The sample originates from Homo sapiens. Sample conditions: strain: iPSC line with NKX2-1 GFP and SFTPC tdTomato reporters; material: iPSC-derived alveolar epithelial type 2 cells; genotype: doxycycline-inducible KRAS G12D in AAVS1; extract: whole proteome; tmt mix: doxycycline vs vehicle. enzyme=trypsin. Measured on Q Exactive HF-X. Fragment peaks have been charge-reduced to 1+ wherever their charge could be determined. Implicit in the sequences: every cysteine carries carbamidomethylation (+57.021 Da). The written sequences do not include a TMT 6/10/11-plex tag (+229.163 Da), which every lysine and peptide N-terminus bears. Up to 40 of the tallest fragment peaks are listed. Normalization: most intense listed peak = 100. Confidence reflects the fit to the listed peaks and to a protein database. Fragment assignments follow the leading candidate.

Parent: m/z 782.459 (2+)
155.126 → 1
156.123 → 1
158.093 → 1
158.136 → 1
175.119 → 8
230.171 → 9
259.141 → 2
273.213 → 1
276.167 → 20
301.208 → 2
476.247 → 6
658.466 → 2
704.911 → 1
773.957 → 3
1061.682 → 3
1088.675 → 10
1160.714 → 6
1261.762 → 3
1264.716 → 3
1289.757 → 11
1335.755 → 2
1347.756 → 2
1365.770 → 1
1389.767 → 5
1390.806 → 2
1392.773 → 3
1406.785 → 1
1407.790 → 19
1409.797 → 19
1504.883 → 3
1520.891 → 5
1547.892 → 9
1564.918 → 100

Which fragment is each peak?
y1 +R at 175.119, y2 +T at 276.167, y4 +AE at 476.247, b1 +A at 301.208, b2 +K at 658.466, b6 at 1088.675, y1-NH3 at 158.093, y2-NH3 at 259.141, a1 at 273.213, whole tag at 230.171

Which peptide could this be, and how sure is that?
AKSTLEAETR
How sure: 0.99
Also possible: none

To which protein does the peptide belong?
Desmoplakin (DSP, P15924), residues 1839 to 1848.